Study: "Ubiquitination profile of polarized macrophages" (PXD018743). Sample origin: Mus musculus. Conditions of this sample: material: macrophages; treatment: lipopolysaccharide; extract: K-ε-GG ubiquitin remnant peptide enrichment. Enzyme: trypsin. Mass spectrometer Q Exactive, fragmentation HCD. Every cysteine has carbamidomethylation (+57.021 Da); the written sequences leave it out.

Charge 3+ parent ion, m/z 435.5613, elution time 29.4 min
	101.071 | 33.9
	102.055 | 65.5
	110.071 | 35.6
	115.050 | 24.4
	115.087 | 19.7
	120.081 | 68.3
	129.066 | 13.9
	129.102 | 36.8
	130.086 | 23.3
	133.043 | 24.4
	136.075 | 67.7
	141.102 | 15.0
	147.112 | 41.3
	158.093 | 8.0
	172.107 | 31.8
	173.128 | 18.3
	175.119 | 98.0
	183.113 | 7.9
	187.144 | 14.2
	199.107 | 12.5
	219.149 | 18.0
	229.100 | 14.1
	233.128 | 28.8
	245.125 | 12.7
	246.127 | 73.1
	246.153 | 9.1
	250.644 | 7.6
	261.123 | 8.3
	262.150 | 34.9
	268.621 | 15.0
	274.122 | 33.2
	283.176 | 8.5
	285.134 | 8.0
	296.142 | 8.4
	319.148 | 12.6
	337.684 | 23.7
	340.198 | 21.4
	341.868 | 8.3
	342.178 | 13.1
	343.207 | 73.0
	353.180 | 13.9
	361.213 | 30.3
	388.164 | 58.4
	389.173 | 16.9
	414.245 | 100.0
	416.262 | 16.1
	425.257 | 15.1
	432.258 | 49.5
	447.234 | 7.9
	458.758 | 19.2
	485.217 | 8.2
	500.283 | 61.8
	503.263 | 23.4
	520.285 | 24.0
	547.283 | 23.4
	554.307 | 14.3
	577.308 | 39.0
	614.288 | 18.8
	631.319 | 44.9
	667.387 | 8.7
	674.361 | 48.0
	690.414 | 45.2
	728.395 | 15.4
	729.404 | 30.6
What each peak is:
175.119: y1 +R
246.153: y2 +A
343.207: y3 +P
172.107: y3(2+)
414.245: y4 +A
577.308: y5 +Y
674.361: y6 +P
337.684: y6(2+)
340.198: b2 +K(gg)P
503.263: b3 +Y
631.319: b4 +Q
158.093: y1-NH3
614.288: b4-NH3
101.071: Imm-Q
136.075: Imm-Y
Proposed peptides:
#1 K(gg)PYQPYAPAR, probability 99%
Formula: C60H89N17O16
Error: -4.0 ppm
Intensity explained: 35%
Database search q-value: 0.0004
Source protein: T-cell-specific surface glycoprotein CD28 (Cd28, P31041)
Position in protein: 202-211
Taxon: Mus musculus
Precursor neutral mass: 1303.662 Da
Residues the ladder does not order: K1-P2